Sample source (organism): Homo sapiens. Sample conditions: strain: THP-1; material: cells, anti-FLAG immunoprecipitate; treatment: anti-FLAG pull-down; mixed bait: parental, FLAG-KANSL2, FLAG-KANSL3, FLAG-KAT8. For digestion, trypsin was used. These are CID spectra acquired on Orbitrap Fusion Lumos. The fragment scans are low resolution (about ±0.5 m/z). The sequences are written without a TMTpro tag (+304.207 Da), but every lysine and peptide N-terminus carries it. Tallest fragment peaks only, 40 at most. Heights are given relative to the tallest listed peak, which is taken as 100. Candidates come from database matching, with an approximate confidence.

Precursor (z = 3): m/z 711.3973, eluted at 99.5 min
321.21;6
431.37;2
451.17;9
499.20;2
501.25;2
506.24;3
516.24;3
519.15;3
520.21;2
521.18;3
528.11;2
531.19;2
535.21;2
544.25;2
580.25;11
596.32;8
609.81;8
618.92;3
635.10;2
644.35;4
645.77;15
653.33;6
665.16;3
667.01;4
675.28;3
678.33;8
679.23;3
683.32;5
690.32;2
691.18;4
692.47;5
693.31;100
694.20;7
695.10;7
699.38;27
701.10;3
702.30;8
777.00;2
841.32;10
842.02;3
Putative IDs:
1. ILSMLADSTSTQEK (confidence 0.90)
PTMs: only the fixed ones
Formula: C79[13C]14H160N18[15N]4O31S
Protein: Zinc finger protein 318 (ZNF318, Q5VUA4)
Residues the ladder does not order: I1-M4, L5-T9, S10-Q12
Peak assignments: y1+ = 451.17, y2+ = 580.25, b9-H2O++ = 609.81, b9++ = 618.92, y10++ = 692.47, b13++ = 841.32